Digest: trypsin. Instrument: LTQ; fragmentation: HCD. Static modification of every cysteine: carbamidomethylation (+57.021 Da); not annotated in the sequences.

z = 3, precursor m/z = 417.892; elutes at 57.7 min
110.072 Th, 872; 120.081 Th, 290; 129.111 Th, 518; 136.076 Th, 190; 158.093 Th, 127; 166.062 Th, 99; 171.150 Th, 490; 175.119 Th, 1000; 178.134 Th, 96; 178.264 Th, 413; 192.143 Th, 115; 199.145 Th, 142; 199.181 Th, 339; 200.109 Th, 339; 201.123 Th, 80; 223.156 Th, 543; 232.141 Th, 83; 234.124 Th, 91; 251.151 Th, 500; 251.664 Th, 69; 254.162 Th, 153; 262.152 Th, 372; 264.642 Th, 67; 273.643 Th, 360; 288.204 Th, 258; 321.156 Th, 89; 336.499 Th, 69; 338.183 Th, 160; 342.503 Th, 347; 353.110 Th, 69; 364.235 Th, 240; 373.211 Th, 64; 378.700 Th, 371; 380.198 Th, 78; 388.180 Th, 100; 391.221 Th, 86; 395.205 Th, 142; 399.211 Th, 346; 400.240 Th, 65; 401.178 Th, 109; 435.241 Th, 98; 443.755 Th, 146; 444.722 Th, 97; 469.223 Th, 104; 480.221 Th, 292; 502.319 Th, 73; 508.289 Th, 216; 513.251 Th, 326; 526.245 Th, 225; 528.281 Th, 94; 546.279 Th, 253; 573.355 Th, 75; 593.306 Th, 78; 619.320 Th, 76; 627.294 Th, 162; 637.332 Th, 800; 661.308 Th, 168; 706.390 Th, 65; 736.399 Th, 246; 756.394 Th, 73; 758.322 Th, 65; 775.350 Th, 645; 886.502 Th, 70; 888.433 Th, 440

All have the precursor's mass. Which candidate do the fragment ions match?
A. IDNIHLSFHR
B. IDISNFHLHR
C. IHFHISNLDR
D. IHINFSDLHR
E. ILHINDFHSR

Selected: E, ILHINDFHSR. Counting the matched b and y ions gives 5 for A, 1 for B, 2 for C, 5 for D and 14 for E.

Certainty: very high
Fragment assignments: 175.12 y1 | 262.15 y2 | 399.21 y3 | 200.11 y3^2 | 546.28 y4 | 273.64 y4^2 | 661.31 y5 | 775.35 y6 | 388.18 y6^2 | 888.43 y7 | 444.72 y7^2 | 513.25 y8^2 | 342.50 y8^3 | 380.20 y9^3 | 364.24 b3 | 706.39 b6 | 158.09 y1-NH3 | 758.32 y6-NH3 | 573.36 b5-H2O | 199.18 a2 | 223.16 int. LH-CO | 251.15 int. LH | 480.22 int. HIND | 110.07 H immonium | 120.08 F immonium